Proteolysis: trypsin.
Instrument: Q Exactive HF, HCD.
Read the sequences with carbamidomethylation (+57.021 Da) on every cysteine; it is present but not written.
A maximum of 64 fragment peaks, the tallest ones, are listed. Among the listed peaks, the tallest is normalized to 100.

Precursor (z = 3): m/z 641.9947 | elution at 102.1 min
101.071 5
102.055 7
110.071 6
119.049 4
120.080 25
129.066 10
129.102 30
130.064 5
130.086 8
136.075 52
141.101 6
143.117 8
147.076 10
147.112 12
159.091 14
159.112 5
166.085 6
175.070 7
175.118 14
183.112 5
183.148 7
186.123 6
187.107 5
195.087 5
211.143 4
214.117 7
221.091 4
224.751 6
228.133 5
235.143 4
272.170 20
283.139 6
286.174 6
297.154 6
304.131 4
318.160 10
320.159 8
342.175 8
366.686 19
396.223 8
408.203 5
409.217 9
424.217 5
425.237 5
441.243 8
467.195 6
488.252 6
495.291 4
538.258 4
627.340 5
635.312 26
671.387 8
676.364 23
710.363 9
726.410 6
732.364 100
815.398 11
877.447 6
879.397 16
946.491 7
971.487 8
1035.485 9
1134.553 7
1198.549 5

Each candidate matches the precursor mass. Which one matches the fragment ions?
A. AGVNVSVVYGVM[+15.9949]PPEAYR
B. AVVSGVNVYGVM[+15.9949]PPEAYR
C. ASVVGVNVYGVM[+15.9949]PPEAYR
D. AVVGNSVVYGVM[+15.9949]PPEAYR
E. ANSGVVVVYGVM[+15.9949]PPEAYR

Which one? A, AGVNVSVVYGVM[+15.9949]PPEAYR.

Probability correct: 0.99
Matched peaks: 175.12 y1, 409.22 y3, 538.26 y4, 635.31 y5, 318.16 y5^2, 732.36 y6, 366.69 y6^2, 879.40 y7, 1035.49 y9, 1198.55 y10, 129.07 b2, 228.13 b3, 342.18 b4, 441.24 b5, 627.34 b7, 726.41 b8, 946.49 b10, 815.40 y7-64, 971.49 y9-64, 1134.55 y10-64, 424.22 b5-17, 101.07 a2, 159.11 internal VS-28, 186.12 internal VN-28, 187.11 internal VS, 214.12 internal VN, 221.09 internal YG, 286.17 internal VSV, 304.13 internal GVM[+15.9949], 320.16 internal VYG, 467.20 internal YGVM[+15.9949], 102.06 Imm-E, 136.08 Imm-Y